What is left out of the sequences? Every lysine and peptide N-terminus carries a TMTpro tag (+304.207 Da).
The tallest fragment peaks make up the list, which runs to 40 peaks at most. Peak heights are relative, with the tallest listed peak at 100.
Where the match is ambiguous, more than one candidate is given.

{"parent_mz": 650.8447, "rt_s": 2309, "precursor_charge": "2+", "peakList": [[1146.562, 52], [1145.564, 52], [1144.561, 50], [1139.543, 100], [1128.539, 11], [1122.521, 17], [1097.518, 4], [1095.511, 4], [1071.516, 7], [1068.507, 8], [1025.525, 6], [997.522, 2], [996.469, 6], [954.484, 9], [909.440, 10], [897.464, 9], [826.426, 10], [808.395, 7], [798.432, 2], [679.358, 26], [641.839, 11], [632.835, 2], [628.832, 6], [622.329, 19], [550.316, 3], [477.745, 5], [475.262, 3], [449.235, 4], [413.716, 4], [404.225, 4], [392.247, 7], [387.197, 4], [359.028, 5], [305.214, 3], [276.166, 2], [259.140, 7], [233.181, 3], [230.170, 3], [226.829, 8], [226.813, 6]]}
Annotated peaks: 276.166: y2, 404.225: y4, 475.262: y5, 622.329: y6, 808.395: y8, 909.440: y9, 392.247: b1, 550.316: b3, 679.358: b4, 826.426: b5, 897.464: b6, 954.484: b7, 1025.525: b8, 259.140: y2-NH3, 387.197: y4-NH3, 798.432: a5, 997.522: a8, 641.839: precursor-H2O 2+, 305.214: intact tag
Proposed peptide: STGEFAGATR (prob. 99%)
Modified residues: only the fixed ones; Protein: General secretory pathway protein K (Bd1587, Q6MMN9); Protein's organism: Bdellovibrio bacteriovorus; Residues whose order the peaks leave open: T9-R10

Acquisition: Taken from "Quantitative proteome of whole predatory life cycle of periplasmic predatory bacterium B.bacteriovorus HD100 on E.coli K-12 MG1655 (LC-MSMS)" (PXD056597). Derived from Bdellovibrio bacteriovorus HD100. Sample conditions: strain: HD100 and K-12 MG1655; material: cell pellet; genotype: wild type; medium: Ca/HEPES buffer. The proteins were cleaved with trypsin. Data were collected on Orbitrap Fusion Lumos.